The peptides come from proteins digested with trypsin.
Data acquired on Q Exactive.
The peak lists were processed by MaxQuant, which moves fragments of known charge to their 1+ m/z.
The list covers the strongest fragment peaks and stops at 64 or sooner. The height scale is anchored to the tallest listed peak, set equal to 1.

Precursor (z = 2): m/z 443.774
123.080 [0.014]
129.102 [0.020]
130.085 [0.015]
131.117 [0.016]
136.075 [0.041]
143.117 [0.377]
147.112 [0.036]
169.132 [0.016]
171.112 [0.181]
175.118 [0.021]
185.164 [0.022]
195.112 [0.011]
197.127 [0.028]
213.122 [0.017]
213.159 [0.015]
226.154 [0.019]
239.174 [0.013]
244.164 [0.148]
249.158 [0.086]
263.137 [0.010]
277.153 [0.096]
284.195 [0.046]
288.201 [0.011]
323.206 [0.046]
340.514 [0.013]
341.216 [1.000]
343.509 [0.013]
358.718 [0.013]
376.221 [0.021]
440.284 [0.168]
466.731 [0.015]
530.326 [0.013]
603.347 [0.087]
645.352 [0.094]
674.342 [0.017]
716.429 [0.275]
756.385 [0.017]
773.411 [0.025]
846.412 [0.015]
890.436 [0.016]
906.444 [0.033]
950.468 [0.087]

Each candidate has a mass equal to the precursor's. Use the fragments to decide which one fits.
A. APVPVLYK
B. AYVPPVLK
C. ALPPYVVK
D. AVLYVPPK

Answer: D
Per candidate, the matched b and y ions number 1 for A, 1 for B, 1 for C and 9 for D.

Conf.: 0.99
Peak assignments: 147.112 [y1] | 244.164 [y2] | 341.216 [y3] | 440.284 [y4] | 603.347 [y5] | 716.429 [y6] | 358.718 [y6 2+] | 171.112 [b2] | 284.195 [b3] | 129.102 [y1-H2O] | 130.085 [y1-NH3] | 226.154 [y2-H2O] | 323.206 [y3-H2O] | 143.117 [a2] | 169.132 [int(VP-CO)] | 185.164 [int(VL-CO)] | 195.112 [int(PP)] | 197.127 [int(VP)] | 213.159 [int(VL)] | 249.158 [int(LY-CO)] | 263.137 [int(YV)] | 277.153 [int(LY)] | 376.221 [int(VLY)] | 136.075 [imm(Y)]